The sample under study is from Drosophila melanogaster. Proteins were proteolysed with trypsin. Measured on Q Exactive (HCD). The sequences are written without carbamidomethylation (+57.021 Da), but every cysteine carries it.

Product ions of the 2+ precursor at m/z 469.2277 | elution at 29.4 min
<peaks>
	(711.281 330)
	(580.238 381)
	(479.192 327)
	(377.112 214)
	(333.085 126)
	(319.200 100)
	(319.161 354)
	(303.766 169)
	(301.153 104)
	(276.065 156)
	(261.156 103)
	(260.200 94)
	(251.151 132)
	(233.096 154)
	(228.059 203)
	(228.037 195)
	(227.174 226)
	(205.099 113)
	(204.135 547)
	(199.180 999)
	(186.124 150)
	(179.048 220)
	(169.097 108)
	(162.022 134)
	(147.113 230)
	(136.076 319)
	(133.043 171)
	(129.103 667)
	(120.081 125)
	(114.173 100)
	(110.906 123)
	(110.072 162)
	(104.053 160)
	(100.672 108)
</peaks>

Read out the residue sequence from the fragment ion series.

Converting the precursor at m/z 469.2277 (2+) to neutral mass gives 936.441 Da.

y-ion series, C-terminus onward, starting at 19.018 (water plus a proton):
y1 147.113: +128.095 = K
y2 204.135: +57.022 = G
y3 319.161: +115.026 = D
y4 479.192: +160.031 = C(+57.02)
y5 580.238: +101.046 = T
y6 711.281: +131.043 = M
Taking the last y ion from MH+ leaves 226.17 = perhaps L/I + L/I

Reading, N- to C-terminus: [226.17]MTCDGK (unresolved stretches are given as masses).

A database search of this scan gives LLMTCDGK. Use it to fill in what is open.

- LL: calculated 226.168, observed 226.17
Peptide mass: 936.441 Da (calculated).

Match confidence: 0.99
Labelled peaks:
y1	147.113
y2	204.135
y3	319.161
y4	479.192
y5	580.238
y6	711.281
b2	227.174
y1-H2O	129.103
y2-H2O	186.124
y3-H2O	301.153
a2	199.180
internal MT-CO	205.099
internal MT	233.096
internal CD	276.065
internal CDG	333.085
internal TCD	377.112
immonium M	104.053
immonium C(cam)	133.043